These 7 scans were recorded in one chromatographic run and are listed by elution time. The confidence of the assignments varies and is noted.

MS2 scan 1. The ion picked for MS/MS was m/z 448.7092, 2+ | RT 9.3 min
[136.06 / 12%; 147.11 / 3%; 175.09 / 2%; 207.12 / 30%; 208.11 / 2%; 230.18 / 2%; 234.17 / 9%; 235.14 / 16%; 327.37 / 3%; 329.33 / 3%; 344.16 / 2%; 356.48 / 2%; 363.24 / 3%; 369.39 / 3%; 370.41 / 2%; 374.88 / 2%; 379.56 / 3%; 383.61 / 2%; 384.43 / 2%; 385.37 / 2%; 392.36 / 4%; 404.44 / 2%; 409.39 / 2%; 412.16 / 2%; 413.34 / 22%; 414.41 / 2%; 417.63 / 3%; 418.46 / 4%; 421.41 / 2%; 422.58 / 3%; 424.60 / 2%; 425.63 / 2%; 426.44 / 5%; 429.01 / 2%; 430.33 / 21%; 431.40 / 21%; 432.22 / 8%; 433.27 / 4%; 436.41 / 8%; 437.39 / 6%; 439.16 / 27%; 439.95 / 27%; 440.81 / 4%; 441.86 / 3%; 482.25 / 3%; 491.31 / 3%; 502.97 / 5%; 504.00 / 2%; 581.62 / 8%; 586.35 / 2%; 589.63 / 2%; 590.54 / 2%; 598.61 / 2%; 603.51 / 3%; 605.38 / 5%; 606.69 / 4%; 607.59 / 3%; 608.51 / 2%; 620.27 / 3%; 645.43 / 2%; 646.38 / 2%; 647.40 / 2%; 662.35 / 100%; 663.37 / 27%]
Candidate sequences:
1) AYGNQESK - 99%
Explained intensity: 48% | Cleavage: one end was not made by the enzyme
Fragment assignments: {"136.06": "immonium Y", "147.11": "y1", "207.12": "a2", "234.17": "y2", "235.14": "b2", "363.24": "y3", "413.34": "y7++", "439.95": "prec-H2O++", "491.31": "y4", "605.38": "y5", "662.35": "y6"}

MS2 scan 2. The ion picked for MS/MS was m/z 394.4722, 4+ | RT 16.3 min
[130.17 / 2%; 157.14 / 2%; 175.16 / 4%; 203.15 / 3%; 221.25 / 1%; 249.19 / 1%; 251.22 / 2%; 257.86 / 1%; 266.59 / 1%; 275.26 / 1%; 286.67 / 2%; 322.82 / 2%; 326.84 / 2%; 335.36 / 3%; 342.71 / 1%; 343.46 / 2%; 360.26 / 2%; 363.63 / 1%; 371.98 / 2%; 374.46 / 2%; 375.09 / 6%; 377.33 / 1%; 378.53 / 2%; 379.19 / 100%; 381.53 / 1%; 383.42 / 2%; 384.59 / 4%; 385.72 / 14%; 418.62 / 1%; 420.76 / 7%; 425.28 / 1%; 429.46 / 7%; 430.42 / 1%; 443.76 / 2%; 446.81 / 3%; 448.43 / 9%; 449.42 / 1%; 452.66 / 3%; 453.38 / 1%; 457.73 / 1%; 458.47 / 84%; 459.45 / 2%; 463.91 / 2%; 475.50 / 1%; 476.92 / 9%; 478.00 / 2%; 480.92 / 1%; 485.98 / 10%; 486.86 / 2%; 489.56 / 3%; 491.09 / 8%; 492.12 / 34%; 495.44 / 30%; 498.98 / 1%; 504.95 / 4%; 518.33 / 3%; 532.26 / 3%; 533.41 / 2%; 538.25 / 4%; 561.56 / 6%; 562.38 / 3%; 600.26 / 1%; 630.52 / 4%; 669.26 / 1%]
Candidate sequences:
1) TTLHNLLLHQEGAK - 99%
Explained intensity: 38% | Organism: Homo sapiens | Cleavage: one end was not made by the enzyme
Fragment assignments: {"175.16": "a2", "203.15": "b2", "448.43": "y8++", "458.47": "y12+++", "476.92": "b13+++", "485.98": "y13-H2O+++", "492.12": "y13+++", "504.95": "y9++", "532.26": "y5", "630.52": "y11++"}

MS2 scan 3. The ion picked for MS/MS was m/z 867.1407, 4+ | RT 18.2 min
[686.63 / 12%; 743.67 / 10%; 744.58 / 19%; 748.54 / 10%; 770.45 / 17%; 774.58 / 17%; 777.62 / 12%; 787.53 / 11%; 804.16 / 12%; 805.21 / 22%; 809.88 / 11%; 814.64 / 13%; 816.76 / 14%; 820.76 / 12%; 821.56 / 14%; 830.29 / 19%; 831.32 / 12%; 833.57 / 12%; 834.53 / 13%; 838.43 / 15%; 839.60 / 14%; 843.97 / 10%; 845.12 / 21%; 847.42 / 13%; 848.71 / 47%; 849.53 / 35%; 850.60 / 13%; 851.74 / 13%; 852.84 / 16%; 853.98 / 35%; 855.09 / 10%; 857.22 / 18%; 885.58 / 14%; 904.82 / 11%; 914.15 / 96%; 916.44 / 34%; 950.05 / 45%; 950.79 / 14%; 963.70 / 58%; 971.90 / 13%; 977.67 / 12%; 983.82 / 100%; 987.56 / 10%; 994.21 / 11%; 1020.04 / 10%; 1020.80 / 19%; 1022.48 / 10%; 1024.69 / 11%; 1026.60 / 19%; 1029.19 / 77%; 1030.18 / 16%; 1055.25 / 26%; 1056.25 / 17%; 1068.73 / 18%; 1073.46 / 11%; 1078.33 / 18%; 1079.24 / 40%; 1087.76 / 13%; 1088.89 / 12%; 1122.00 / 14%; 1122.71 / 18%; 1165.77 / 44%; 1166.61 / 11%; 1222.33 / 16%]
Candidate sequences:
1) ETASQTTSSEISSVMVGETEASSSSQDKDKDSR with an M+1 precursor - 70%
2) ETASQ(+0.98)TTSSEISSVMVGETEASSSSQDKDKDSR - 5%
3) something else - 25%
Fragment assignments (top candidate): {"748.54": "y6 or y21+++", "848.71": "b17++", "885.58": "y16++", "914.15": "y17++", "916.44": "y26+++", "950.05": "y27+++", "963.70": "y18++ or b19++", "983.82": "y28+++", "1022.48": "b10", "1029.19": "y19++", "1078.33": "y9 or y20++", "1122.00": "y21++", "1165.77": "y22++ or y10"}

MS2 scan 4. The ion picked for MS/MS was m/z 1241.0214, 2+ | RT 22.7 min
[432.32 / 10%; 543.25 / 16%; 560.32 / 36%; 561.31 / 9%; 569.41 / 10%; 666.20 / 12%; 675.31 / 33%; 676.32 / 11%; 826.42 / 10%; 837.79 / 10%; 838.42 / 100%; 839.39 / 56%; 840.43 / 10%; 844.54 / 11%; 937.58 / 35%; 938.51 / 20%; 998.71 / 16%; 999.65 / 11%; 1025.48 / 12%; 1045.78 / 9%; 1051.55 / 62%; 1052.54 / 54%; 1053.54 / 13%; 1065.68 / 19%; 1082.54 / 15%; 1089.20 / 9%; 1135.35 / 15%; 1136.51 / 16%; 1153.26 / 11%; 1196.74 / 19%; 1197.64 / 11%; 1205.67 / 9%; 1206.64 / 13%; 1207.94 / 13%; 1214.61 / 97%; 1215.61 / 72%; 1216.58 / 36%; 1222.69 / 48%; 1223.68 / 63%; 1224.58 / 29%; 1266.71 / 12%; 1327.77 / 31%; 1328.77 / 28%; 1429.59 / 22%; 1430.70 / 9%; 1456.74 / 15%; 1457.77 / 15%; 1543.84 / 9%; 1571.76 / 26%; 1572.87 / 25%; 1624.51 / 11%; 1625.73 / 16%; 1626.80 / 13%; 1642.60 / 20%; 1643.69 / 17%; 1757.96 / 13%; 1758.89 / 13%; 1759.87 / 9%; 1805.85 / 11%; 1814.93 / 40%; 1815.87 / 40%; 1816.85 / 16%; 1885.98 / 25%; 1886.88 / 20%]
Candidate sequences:
1) GMDSGFAGGEDEIYNVYDQ(+0.98)AWR - 40%
2) GMDSGFAGGEDEIYNVYDQAWR with an M+1 precursor - 40%
3) GMDSGFAGGEDEIYN(+0.98)VYDQAWR - 15%
Organism: Homo sapiens
Fragment assignments (top candidate): {"432.32": "y3", "543.25": "y4-H2O", "561.31": "y4", "666.20": "b7", "676.32": "y5", "938.51": "y7", "1052.54": "y8", "1053.54": "y8 isotope", "1215.61": "y9", "1216.58": "y9 isotope", "1429.59": "b14", "1430.70": "b14 isotope", "1457.77": "y11", "1625.73": "b16-NH3", "1626.80": "b16-NH3 isotope", "1642.60": "b16", "1643.69": "b16 isotope", "1805.85": "b17", "1815.87": "y15", "1816.85": "y15 isotope", "1886.88": "y16"}

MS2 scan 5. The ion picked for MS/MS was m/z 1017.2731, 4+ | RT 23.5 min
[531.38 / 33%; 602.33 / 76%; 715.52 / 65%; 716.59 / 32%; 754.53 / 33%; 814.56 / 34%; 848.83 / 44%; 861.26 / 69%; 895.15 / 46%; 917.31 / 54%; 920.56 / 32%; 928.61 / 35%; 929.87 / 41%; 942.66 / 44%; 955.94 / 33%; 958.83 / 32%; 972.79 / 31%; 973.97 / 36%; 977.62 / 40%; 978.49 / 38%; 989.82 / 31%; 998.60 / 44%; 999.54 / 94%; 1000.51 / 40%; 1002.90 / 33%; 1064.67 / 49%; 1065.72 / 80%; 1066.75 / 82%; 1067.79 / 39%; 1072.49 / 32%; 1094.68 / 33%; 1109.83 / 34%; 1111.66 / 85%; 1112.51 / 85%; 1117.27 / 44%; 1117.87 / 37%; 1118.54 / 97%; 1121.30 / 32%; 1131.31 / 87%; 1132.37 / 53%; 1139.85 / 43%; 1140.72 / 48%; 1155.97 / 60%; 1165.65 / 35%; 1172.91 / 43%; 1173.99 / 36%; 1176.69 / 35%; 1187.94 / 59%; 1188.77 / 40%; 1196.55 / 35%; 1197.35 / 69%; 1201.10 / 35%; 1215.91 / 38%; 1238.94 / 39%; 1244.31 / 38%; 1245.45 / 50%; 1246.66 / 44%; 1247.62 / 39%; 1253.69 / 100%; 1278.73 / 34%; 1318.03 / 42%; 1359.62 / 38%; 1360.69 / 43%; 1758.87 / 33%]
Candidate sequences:
1) QQELTALYQMQHLQYQQFLIQQQYAQVLAQQQK with an M+1 precursor - 45%
2) QQELTALYQ(+0.98)MQHLQYQQFLIQQQYAQVLAQQQK - 5%
3) QQELTALYQMQ(+0.98)HLQYQQFLIQQQYAQVLAQQQK - 5%
4) QQELTALYQMQHLQ(+0.98)YQQFLIQQQYAQVLAQQQK - 5%
5) something else - 40%
Fragment assignments (top candidate): {"531.38": "y4", "602.33": "y5", "715.52": "y6", "716.59": "y6 isotope", "814.56": "y7", "942.66": "y8", "1002.90": "b16++", "1066.75": "b17++", "1176.69": "y10", "1196.55": "b19++"}

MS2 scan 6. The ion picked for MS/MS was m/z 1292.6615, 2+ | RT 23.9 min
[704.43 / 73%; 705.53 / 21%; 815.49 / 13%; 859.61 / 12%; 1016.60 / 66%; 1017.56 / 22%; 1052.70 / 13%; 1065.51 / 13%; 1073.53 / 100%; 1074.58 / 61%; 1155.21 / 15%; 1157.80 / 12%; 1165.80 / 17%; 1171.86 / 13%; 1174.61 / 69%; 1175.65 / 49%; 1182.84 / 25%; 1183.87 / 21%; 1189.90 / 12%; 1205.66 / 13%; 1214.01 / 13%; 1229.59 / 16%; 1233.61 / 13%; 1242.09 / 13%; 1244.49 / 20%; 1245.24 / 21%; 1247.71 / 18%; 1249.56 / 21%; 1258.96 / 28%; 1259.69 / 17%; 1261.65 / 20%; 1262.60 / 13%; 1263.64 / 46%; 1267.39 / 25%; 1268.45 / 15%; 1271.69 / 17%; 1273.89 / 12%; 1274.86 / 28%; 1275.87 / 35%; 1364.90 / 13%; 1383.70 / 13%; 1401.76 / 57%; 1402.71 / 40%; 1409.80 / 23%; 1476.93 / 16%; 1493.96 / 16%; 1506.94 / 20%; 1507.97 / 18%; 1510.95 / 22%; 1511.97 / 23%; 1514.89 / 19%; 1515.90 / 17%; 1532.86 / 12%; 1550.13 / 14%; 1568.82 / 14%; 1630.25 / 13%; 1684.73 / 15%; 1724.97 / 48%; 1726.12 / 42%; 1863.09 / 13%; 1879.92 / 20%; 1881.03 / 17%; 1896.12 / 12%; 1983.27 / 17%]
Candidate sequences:
1) MENILSGNPLLNLTGPSQPQANFK with an M+1 precursor - 50%
2) MEN(+0.98)ILSGNPLLNLTGPSQPQANFK - 30%
3) something else - 20%
Fragment assignments (top candidate): {"704.43": "y6", "705.53": "y6 isotope", "815.49": "y7-NH3", "1016.60": "y9", "1017.56": "y9 isotope", "1052.70": "b10-NH3", "1073.53": "y10", "1074.58": "y10 isotope", "1174.61": "y11", "1175.65": "y11 isotope", "1401.76": "y13", "1402.71": "y13 isotope", "1409.80": "b13", "1510.95": "b14", "1511.97": "b14 isotope", "1514.89": "y14", "1515.90": "y14 isotope", "1724.97": "y16", "1726.12": "y16 isotope", "1879.92": "b18", "1881.03": "b18 isotope", "1896.12": "y18"}

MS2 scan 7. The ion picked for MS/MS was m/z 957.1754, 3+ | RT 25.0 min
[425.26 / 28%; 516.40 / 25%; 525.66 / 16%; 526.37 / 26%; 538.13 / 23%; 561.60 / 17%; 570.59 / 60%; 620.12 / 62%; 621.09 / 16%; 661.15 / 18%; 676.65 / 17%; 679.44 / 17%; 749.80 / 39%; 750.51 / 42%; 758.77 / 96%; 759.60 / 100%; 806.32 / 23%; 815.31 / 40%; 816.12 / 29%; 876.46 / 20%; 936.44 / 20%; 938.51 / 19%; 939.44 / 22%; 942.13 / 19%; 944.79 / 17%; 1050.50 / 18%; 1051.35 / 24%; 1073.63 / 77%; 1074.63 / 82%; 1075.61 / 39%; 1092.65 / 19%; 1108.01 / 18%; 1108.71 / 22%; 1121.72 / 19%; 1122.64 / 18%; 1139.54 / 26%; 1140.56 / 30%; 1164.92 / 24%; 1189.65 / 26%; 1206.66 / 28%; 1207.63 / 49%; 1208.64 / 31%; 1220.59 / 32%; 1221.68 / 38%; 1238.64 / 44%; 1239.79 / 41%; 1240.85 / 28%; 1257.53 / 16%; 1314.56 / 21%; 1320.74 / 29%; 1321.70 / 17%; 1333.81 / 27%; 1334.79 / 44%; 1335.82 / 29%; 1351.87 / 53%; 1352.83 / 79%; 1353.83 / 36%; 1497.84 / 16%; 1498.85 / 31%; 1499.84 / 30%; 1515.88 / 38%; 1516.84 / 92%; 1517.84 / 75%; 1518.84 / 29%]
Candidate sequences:
1) QPAFPASY(+79.97)IPPSPPTPPVPVPPPTLPK - 15%
2) QPAFPASYIPPSPPT(+79.97)PPVPVPPPTLPK - 10%
3) QPAFPASYIPPS(+79.97)PPTPPVPVPPPTLPK - 10%
4) something else - 65%
Localization is not certain.
Fragment assignments (top candidate): {"620.12": "y12++", "1164.92": "y22++", "1206.66": "b23++", "1238.64": "y12", "1239.79": "y12 isotope", "1257.53": "b24++"}

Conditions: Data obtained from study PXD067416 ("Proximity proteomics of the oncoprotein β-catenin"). The sample was prepared from Homo sapiens. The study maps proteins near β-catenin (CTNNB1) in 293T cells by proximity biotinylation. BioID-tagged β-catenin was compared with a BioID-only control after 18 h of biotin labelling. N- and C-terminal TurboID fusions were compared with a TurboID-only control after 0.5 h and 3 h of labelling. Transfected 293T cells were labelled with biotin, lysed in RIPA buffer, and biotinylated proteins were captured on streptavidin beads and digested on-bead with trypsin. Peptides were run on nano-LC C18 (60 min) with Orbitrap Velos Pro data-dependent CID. Conditions of this sample: strain: HEK293T; material: cells, streptavidin pull-down of biotinylated proteins; genotype: BioID-CTNNB1 fusion, transient; treatment: biotin; dose: 50 µM biotin; time: 18 h biotin labelling; medium: DMEM with 10% fetal bovine serum. The proteins had been digested by trypsin. MS/MS on LTQ Orbitrap Velos, fragmentation by CID. The fragment scans are low resolution (about ±0.5 m/z).